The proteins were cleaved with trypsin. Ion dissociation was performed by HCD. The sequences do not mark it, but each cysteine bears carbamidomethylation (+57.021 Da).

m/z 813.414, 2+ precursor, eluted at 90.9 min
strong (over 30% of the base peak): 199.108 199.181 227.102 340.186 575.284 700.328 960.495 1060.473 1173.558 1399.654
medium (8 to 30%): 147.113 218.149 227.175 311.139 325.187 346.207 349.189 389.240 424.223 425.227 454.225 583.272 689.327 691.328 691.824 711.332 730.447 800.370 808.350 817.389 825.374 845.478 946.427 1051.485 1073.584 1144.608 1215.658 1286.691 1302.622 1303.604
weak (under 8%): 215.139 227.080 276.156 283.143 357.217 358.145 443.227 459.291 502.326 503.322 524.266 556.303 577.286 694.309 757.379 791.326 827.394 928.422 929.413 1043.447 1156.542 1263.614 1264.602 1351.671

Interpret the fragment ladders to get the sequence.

Precursor m/z 813.414 at 2+ works out to 1624.813 Da neutral mass.

From the C-terminus, the y series, with water plus one proton (19.018) as its origin:
y1 147.113: +128.095 = K
y2 218.149: +71.036 = A
y3 349.189: +131.040 = M
y5 575.284: +226.095 = possibly E + P (order not shown)
y6 689.327: +114.043 = N
y7 817.389: +128.062 = Q
y8 946.427: +129.038 = E
y9 1060.473: +114.046 = N
y10 1173.558: +113.085 = L/I
y12 1399.654: +226.096 = possibly E + P (order not shown)
Remaining mass between the last y ion and MH+: 226.17 = possibly L/I + L/I

Sequence with mass gaps: (226.17 Da)(226.096 Da)LNEQN(226.095 Da)MAK. Leu and Ile weigh the same, so both are written L.

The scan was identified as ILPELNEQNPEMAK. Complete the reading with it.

Gap 226.17 -> IL (226.168)
Gap 226.096 -> PE (226.095)
Gap 226.095 -> PE (226.095)
Its calculated mass is 1624.813 Da, and the precursor gives 1624.813.

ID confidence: 99%
Assignments: 147.113 (y1) | 218.149 (y2) | 349.189 (y3) | 575.284 (y5) | 689.327 (y6) | 817.389 (y7) | 946.427 (y8) | 1060.473 (y9) | 1173.558 (y10) | 1399.654 (y12) | 700.328 (y12^2+) | 227.175 (b2) | 928.422 (y8-H2O) | 1043.447 (y9-NH3) | 691.328 (y12-H2O^2+) | 199.181 (a2) | 199.108 (PE-CO internal) | 227.102 (PE internal) | 340.186 (LPE internal) | 358.145 (PEM internal) | 583.272 (PELNE internal) | 711.332 (PELNEQ internal) | 691.824 (y12-H2O^2+ M+1)